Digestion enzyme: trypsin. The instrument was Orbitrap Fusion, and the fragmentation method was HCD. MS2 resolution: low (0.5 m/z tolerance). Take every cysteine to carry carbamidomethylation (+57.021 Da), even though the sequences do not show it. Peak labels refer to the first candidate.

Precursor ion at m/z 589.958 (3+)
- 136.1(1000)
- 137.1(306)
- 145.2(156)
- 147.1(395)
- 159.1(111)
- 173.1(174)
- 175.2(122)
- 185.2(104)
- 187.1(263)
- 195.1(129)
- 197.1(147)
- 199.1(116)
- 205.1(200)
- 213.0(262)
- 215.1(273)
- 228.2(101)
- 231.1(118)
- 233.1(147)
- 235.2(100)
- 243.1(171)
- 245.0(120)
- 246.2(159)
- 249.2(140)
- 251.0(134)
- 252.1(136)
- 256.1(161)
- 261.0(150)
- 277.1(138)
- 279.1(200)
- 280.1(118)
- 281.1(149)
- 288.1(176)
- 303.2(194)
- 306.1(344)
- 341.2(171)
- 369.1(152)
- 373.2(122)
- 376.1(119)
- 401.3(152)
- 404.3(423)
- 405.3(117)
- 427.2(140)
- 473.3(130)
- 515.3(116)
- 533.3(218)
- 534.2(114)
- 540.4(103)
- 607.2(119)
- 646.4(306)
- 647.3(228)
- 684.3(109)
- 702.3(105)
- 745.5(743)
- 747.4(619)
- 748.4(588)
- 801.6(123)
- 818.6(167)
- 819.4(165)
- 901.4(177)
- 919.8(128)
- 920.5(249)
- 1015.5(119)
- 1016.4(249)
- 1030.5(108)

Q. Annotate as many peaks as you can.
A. y1 at 147.1, y2 at 246.2, y3 at 303.2, y4 at 404.3, y5 at 533.3, y6 at 646.4, y7 at 747.4, y8 at 818.6, b2 at 205.1, b6 at 607.2, y2-H2O at 228.2, y5-H2O at 515.3, b2-H2O at 187.1, b7-H2O at 702.3, a3 at 306.1, y4 isotope at 405.3

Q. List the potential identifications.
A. FGEDGTIETATLETGVK [99%]

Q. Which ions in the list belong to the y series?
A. y1, y2, y3, y4, y5, y6, y7 and y8.

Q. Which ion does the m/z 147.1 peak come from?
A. The ion y1 accounts for m/z 147.1: the last residue (K), charge 1+.

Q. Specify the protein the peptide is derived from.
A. Phosphoglycerate kinase (AB1Y20_015805, A0AB34K1V0), residues 294 to 310.

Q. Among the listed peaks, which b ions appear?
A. b2 and b6.